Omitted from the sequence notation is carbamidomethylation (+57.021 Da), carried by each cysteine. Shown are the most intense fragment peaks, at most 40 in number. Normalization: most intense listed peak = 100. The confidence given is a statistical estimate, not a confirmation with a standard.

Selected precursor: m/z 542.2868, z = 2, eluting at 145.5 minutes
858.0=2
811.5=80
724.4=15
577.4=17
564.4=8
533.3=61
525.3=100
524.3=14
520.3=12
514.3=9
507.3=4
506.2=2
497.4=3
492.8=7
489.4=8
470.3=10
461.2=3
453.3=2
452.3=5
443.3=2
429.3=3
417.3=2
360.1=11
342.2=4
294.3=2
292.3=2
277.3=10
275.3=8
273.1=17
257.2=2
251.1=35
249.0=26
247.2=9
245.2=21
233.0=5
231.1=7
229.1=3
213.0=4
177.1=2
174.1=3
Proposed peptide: [Delta:H(2)C(2)]-VFSFGPTFR (tentative)
Peak assignments: 245.2 a2, 273.1 b2, 342.2 b3-H2O, 360.1 b3, 489.4 b4-H2O, 507.3 b4, 520.3 y4, 533.3 prec-H2O++, 564.4 b5, 577.4 y5, 724.4 y6, 811.5 y7

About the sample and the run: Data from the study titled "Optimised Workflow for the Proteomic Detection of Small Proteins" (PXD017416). Sample source (organism): Bacillus subtilis subsp. subtilis str. 168. Experimental condition: strain: 168 trp+; material: cells; extract: trypsin digest; method: LTQ Orbitrap Elite, CID. Enzymatic digestion was performed using trypsin. Fragmented by CID. Expect fragment mass errors of up to 0.5 m/z.